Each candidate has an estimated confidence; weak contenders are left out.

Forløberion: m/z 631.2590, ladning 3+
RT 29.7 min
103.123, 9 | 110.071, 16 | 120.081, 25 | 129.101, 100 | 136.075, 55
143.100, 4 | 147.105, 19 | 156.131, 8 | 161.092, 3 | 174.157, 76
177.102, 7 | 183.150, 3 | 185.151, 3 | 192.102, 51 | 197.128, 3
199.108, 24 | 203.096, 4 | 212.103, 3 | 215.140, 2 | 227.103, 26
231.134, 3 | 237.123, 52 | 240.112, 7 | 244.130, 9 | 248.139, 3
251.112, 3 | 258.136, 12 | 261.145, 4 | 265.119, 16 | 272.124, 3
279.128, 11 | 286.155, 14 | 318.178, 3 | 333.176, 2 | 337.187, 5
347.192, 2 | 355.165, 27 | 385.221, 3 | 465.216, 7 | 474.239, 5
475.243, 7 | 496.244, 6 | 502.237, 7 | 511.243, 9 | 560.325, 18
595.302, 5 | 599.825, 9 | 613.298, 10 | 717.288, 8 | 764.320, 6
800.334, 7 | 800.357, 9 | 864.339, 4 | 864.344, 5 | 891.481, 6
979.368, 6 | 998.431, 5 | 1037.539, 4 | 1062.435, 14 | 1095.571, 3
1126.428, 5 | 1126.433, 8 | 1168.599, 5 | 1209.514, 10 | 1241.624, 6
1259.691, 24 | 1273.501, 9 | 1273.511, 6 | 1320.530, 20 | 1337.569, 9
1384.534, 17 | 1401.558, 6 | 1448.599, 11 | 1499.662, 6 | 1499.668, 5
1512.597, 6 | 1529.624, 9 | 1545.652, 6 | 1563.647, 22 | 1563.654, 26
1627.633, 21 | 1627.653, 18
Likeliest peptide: YTPEQFFDM[+15.9949]HDM[+15.9949]GNK (confidence 0.99)
Molecular formula: C82H114N20O28S2; Monoisotopic mass: 1890.7553 Da; Precursor mass error: -0.1 ppm; Intensity explained: 42%; Bond coverage: 8 of 14; Observed mass: 1890.755 Da; Order taken from the database: Y1-T2, P3-E4, M9-D11, G13-K15
Fragment assignments: 318.18: y3, 465.22: y4, 864.34: y7, 979.37: y8, 1126.43: y9, 1273.50: y10, 1401.56: y11, 1627.65: y13, 265.12: b2, 129.10: y1-H2O, 244.13: y2-NH3, 800.33: y7-CH4SO, 1062.44: y9-CH4SO, 1337.57: y11-CH4SO, 1384.53: y11-NH3, 1512.60: y12-H2O, 1563.65: y13-CH4SO, 237.12: a2, 355.17: int PEQ, 110.07: immonium H, 120.08: immonium F, 136.08: immonium Y

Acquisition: Digestion enzyme: trypsin.